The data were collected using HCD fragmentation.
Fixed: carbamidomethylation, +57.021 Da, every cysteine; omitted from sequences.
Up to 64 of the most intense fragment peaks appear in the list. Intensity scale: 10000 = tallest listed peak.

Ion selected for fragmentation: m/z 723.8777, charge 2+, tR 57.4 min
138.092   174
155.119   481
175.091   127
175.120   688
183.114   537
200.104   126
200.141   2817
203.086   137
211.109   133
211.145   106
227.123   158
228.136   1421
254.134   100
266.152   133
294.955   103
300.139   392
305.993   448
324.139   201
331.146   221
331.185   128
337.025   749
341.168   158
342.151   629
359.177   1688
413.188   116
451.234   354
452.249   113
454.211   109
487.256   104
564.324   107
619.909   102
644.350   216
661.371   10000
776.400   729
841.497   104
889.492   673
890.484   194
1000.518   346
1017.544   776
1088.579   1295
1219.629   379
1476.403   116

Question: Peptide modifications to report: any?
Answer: No.

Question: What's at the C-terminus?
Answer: It is arginine (R).

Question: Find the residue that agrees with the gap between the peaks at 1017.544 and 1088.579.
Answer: The gap is 71.035, which matches alanine (A), residue mass 71.037.

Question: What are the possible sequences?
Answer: {"NLMAQLDPLFER": "high"}

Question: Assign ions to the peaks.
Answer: int MA-CO at 175.091, y(1) at 175.120, int AQ at 200.104, a(2) at 200.141, int MA at 203.086, b(2)-NH3 at 211.109, int PL at 211.145, b(2) at 228.136, int MAQ at 331.146, a(3) at 331.185, b(3)-H2O at 341.168, b(3)-NH3 at 342.151, b(3) at 359.177, b(4)-NH3 at 413.188, y(3) at 451.234, int PLFE at 487.256, y(4) at 564.324, y(5)-NH3 at 644.350, y(5) at 661.371, y(6) at 776.400, y(7) at 889.492, y(8)-NH3 at 1000.518, y(8) at 1017.544, y(9) at 1088.579, y(10) at 1219.629